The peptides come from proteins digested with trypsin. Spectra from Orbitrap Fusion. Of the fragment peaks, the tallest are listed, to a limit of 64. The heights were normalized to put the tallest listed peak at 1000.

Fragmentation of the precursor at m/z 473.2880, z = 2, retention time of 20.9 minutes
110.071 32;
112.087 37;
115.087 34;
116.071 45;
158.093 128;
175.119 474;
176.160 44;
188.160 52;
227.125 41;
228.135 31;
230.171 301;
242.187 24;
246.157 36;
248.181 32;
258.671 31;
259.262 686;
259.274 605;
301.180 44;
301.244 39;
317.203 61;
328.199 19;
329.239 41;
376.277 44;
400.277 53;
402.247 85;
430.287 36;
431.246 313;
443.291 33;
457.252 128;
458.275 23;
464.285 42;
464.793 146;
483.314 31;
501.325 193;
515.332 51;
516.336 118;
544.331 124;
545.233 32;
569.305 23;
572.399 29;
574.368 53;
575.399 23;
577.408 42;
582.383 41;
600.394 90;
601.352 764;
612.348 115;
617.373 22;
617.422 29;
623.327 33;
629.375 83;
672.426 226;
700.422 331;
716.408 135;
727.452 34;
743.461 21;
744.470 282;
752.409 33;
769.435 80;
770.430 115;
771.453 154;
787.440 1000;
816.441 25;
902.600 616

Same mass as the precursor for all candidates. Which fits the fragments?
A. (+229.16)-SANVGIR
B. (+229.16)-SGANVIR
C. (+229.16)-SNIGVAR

Final answer: C, (+229.16)-SNIGVAR. The counts of b and y ions that match are 5 for A, 4 for B and 11 for C.

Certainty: 99%
Matched peaks:
  112.09 immonium R-NH3
  158.09 y1-NH3
  175.12 y1
  228.14 GVA internal
  230.17 intact tag
  246.16 y2
  317.20 b1
  328.20 y3-NH3
  402.25 y4
  431.25 b2
  464.29 precursor-H2O++
  515.33 y5
  516.34 a3
  544.33 b3
  601.35 b4
  612.35 y6-NH3
  629.38 y6
  672.43 a5
  700.42 b5
  743.46 a6
  771.45 b6